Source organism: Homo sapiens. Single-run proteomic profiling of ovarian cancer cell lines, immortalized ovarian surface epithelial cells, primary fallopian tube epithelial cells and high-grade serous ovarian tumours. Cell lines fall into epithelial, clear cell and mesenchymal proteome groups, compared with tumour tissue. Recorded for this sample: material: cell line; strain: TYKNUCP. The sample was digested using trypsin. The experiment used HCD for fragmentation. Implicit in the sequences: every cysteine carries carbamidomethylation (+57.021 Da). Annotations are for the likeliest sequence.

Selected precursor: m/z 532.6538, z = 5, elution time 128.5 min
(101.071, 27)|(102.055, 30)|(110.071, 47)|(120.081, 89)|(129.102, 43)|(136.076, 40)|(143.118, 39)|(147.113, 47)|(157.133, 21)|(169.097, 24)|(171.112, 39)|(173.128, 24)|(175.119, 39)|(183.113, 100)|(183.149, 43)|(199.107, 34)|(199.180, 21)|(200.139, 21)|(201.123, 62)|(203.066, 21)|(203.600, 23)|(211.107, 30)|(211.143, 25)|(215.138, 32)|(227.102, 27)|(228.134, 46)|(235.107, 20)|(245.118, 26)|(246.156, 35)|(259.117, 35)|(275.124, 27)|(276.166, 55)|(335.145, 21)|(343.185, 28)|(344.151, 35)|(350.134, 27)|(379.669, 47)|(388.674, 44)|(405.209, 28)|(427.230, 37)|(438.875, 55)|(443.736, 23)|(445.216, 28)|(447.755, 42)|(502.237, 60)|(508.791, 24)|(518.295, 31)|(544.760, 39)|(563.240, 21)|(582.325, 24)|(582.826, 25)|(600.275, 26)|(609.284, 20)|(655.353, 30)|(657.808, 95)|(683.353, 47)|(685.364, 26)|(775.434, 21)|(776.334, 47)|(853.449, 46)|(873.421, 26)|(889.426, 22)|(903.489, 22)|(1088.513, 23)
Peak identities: 175.119 = y1 +R, 276.166 = y2 +T, 405.209 = y3 +E, 518.295 = y4 +L, 655.353 = y5 +H, 873.421 = y7 +SM, 1088.513 = y9 +SQ, 544.760 = y9^2+, 609.284 = y10^2+ +E, 657.808 = y11^2+ +P, 438.875 = y11^3+, 275.124 = b2 +HH, 259.117 = b4^2+ +NQ, 388.674 = b7^2+ +STA, 889.426 = b8 +I, 445.216 = b8^2+, 502.237 = b9^2+ +N, 600.275 = y10-H2O^2+, 344.151 = b6-H2O^2+, 379.669 = b7-H2O^2+, 101.071 = immonium Q, 102.055 = immonium E, 110.071 = immonium H
Best match: HHNQSTAINLNNPESQSMHLETR picked at isotope +1
Match confidence: 90%
Mods: none
Theoretical neutral mass: 2657.2365 Da
Intensity explained: 38%
Protein's organism: Homo sapiens
Observed mass: 2658.233 Da (M+1 peak)